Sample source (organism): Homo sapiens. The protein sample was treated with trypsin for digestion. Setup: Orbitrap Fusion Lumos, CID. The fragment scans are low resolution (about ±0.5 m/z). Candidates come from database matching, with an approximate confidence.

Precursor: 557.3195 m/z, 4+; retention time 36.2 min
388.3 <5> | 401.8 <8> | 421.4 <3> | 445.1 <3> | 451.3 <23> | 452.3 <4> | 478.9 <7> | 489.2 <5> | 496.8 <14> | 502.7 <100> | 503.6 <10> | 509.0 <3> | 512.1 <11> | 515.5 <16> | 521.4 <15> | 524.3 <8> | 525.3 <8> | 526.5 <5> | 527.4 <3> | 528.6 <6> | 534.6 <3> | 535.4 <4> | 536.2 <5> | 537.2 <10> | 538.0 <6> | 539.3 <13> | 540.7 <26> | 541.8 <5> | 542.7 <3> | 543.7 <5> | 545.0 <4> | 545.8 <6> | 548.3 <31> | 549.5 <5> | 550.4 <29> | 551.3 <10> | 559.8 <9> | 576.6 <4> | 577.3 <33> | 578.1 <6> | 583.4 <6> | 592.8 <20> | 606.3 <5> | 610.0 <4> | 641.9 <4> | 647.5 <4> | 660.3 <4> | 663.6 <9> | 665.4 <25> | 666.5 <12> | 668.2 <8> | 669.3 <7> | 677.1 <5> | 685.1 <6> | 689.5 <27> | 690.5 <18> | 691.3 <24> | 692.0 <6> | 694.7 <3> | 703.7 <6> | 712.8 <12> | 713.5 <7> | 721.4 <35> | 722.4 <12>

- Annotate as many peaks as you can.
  [(451.3, "y1 +K[TMTpro]"), (550.4, "y2 +V"), (665.4, "y3 +D"), (537.2, "y7++"), (502.7, "y8+++ +K[TMTpro]"), (606.3, "b3 +[TMTpro]-TAE"), (721.4, "b4 +D"), (577.3, "b5++ +K[TMTpro]"), (712.8, "b8++ +PSS"), (452.3, "y1 isotope"), (551.3, "y2 isotope"), (666.5, "y3 isotope"), (722.4, "b4 isotope")]

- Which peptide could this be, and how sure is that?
  #1 [TMTpro]-TAEDK[TMTpro]PSSHDVK[TMTpro], probability 0.99

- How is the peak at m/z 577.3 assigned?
  The signal at m/z 577.3 corresponds to b5++, namely the first 5 residues (TAEDK), charge 2+.

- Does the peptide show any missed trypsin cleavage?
  None.